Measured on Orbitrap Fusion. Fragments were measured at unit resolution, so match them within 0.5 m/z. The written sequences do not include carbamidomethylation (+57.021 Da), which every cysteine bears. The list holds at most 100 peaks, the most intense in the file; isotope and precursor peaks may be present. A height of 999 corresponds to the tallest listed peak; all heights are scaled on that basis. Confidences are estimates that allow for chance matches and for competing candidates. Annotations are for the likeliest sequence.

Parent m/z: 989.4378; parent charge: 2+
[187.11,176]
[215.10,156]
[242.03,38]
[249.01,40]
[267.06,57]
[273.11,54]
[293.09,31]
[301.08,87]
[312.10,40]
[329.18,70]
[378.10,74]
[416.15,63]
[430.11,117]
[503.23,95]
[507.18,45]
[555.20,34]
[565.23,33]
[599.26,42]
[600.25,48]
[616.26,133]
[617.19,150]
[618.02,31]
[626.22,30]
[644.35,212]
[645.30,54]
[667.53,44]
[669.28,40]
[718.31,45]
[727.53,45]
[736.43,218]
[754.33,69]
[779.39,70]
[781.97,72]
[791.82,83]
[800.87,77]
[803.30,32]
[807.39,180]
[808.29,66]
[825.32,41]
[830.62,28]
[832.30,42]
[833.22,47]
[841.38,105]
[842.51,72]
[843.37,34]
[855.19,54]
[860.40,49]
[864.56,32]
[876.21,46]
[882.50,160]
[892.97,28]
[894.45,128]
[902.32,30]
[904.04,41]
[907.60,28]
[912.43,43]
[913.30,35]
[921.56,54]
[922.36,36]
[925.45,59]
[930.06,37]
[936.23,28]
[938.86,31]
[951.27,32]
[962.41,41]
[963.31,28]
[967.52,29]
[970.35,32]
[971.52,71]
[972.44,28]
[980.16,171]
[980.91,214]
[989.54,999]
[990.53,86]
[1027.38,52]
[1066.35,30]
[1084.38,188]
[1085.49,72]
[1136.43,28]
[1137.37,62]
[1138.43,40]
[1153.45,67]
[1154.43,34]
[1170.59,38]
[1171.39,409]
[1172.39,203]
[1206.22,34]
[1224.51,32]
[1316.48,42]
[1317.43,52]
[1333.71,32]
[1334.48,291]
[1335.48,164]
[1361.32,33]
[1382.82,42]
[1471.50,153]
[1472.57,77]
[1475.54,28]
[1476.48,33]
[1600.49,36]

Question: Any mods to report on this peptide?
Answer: Yes. On the peptide: a heavy SILAC label on K18.

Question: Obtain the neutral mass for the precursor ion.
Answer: 1976.861 Da, obtained as 2 × (m/z − 1.00728).

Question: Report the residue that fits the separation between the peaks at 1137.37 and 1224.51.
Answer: Difference 87.14, in line with serine (S) (residue mass 87.03).

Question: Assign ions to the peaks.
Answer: 242.03 y2 +SK[Label:13C(6)15N(2)], 329.18 y3 +S, 416.15 y4 +S, 503.23 y5 +S, 617.19 y6 +N, 754.33 y7 +H, 841.38 y8 +S, 970.35 y9 +E, 1027.38 y10 +G, 1084.38 y11 +G, 1171.39 y12 +S, 1334.48 y13 +Y, 1471.50 y14 +H, 736.43 y14++, 1600.49 y15 +E, 800.87 y15++, 882.50 y16++ +Y, 938.86 y17++ +L, 215.10 b2 +TL, 378.10 b3 +Y, 507.18 b4 +E, 644.35 b5 +H, 807.39 b6 +Y, 894.45 b7 +S, 951.27 b8 +G, 1137.37 b10 +GE, 1224.51 b11 +S, 1475.54 b13 +HN, 781.97 b14++ +S, 312.10 y3-NH3, 599.26 y6-H2O, 600.25 y6-NH3, 1066.35 y11-H2O, 1153.45 y12-H2O, 1316.48 y13-H2O, 1317.43 y13-NH3, 626.22 b5-H2O, 876.21 b7-H2O, 187.11 a2, 616.26 a5, 779.39 a6, 980.16 parent-H2O++, 618.02 y6 13C, 645.30 b5 13C, 808.29 b6 13C, 842.51 y8 13C, 1085.49 y11 13C, 1138.43 b10 13C, 1172.39 y12 13C, 1335.48 y13 13C, 1472.57 y14 13C

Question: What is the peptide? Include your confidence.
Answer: TLYEHYSGGESHNSSSSK[Label:13C(6)15N(2)]
Confidence in the match: very high, 99%

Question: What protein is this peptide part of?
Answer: Dual specificity protein kinase TTK (TTK, P33981), residues 831 to 848.

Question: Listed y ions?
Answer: y2, y3, y4, y5, y6, y7, y8, y9, y10, y11, y12, y13, y14, y15, y16 and y17.

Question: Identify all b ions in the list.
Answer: b2, b3, b4, b5, b6, b7, b8, b10, b11, b13 and b14.

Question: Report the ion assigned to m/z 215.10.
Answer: The ion b2 accounts for m/z 215.10: the first 2 residues (TL), charge 1+.